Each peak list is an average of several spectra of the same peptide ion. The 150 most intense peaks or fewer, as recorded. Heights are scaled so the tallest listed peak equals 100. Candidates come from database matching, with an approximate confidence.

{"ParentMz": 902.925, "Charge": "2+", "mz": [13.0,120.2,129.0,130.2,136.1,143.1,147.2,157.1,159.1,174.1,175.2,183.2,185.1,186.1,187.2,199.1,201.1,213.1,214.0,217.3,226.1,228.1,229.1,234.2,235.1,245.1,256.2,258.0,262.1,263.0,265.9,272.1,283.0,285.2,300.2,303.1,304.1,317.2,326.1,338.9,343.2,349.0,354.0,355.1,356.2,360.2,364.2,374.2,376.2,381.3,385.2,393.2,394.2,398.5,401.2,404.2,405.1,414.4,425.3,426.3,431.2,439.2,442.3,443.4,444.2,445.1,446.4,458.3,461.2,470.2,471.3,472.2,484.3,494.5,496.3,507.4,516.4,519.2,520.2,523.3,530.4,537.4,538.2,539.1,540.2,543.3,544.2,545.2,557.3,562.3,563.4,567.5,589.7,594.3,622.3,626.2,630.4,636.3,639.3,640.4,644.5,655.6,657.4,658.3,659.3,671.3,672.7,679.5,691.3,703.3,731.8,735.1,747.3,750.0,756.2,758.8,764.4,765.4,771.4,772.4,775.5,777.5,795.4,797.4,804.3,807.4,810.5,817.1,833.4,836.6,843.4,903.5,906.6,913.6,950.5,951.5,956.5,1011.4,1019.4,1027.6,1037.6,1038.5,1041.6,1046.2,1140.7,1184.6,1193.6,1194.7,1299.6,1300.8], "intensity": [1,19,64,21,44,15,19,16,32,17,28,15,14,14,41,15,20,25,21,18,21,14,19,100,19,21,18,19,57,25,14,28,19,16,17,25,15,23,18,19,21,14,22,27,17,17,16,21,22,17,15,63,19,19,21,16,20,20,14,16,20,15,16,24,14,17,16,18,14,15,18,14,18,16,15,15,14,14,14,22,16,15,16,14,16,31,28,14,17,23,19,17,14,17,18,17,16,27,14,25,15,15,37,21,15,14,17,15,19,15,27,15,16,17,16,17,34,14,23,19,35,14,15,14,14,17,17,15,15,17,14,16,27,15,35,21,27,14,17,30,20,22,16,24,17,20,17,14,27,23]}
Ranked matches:
1) NFMIDFMMGGVSAAVSK (0.99)
Modified residues: none
Chemical formula: C79H125N19O23S3
Calculated mass: 1803.8358 Da
Order not fixed by the main ion series: N1-F2, G9-V11, S12-A13, A14-S16
Peak assignments: y1 at 147.2 | y4 at 404.2 | y6 at 562.3 | y9 at 775.5 | y10 at 906.6 | y11 at 1037.6 | y12 at 1184.6 | y13 at 1299.6 | b2 at 262.1 | b3 at 393.2 | y5-NH3 at 458.3 | b2-NH3 at 245.1 | b3-NH3 at 376.2 | y2 or a2 at 234.2 | immonium F at 120.2 | b3 isotope at 394.2 | y13 isotope at 1300.8

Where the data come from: Derived from Zea mays. Precursors were fragmented using HCD. Low-resolution MS/MS; allow 0.5 m/z on fragment masses.